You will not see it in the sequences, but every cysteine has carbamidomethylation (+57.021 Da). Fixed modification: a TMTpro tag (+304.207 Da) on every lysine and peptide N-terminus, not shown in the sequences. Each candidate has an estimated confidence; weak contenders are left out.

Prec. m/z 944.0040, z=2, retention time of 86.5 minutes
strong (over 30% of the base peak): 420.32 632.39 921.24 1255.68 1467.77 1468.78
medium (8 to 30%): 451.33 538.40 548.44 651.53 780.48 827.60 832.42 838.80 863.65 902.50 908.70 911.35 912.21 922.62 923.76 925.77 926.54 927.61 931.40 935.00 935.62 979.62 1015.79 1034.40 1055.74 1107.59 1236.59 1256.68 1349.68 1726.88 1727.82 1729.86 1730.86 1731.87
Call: DPDAEFQELSK [high, 99%]
Precursor error: +0.8 ppm
Intensity explained: 53%
Bond coverage: 8 of 10
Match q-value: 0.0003
Organism: Rattus norvegicus
Neutral mass: 1885.993 Da
Order taken from the database: P2-D3, A4-E5
Identified fragments: 451.33 [y1] | 538.40 [y2] | 651.53 [y3] | 780.48 [y4] | 908.70 [y5] | 1055.74 [y6] | 1255.68 [y8] | 1467.77 [y10] | 420.32 [b1] | 632.39 [b3] | 832.42 [b5] | 979.62 [b6] | 1107.59 [b7] | 1236.59 [b8] | 1349.68 [b9] | 935.00 [prec-H2O²⁺] | 1256.68 [y8+i] | 1468.78 [y10+i]

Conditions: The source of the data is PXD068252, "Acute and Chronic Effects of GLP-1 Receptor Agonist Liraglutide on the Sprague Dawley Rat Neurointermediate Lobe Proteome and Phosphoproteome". This sample is of Rattus norvegicus origin. enzyme=trypsin. MS instrument: Orbitrap Fusion Lumos | fragmentation: CID. MS2 resolution: low (0.5 m/z tolerance).